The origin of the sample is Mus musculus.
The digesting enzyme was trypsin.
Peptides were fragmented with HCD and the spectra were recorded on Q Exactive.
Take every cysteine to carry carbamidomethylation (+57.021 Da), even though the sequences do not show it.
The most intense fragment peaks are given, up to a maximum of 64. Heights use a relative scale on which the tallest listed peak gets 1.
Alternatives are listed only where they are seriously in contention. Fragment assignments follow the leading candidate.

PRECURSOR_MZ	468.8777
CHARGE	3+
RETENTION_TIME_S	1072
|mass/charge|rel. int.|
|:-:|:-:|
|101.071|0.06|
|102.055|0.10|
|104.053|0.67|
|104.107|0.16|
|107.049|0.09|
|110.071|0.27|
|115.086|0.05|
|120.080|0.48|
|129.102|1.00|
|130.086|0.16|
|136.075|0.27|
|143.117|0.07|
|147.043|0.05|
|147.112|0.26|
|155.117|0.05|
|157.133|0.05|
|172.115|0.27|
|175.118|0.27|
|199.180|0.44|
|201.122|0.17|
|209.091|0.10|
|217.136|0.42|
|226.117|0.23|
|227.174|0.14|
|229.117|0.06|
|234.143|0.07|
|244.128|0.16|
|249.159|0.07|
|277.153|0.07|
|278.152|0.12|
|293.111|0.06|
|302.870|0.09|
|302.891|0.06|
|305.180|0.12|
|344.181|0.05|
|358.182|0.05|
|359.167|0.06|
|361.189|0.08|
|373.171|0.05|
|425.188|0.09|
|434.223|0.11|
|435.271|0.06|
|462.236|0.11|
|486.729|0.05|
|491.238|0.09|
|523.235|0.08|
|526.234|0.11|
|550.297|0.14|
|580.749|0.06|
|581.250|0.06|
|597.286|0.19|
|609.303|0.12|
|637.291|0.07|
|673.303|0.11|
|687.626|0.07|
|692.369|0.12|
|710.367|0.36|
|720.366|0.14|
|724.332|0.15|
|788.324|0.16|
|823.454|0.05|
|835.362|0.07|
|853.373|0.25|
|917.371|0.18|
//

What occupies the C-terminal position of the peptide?
It is lysine (K).

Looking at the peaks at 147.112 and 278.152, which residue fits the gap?
Difference 131.040, in line with methionine (M) (residue mass 131.040).

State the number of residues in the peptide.
The peptide is 11 residues long.

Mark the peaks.
- 147.11: y1 +K
- 278.15: y2 +M
- 425.19: y3 +M(ox)
- 526.23: y4 +T
- 673.30: y5 +F
- 788.32: y6 +D
- 917.37: y7 +E
- 523.24: y8^2 +K
- 580.75: y9^2 +D
- 637.29: y10^2 +L
- 129.10: y1-18
- 130.09: y1-17
- 361.19: y3-64
- 462.24: y4-64
- 609.30: y5-64
- 724.33: y6-64
- 853.37: y7-64
- 491.24: y8-64^2
- 217.14: a2
- 373.17: int(DKE)
- 102.06: imm(E)
- 104.05: imm(M)
- 120.08: imm(F)
- 581.25: y9^2+i

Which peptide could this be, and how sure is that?
1) MLDKEDFTM(ox)MK (90%)
2) MLDKEDFTMM(ox)K (5%)
These differ only in where the modification sits.

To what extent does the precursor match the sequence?
Referenced to the computed m/z of 468.8784, the error is -1.6 ppm.

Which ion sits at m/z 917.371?
The ion y7 accounts for m/z 917.371: the last 7 residues (EDFTMMK), charge 1+.

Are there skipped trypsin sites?
1; cleavage was missed after K4.

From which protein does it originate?
Glycogen [starch] synthase, muscle (Gys1, Q9Z1E4), residues 419 to 429.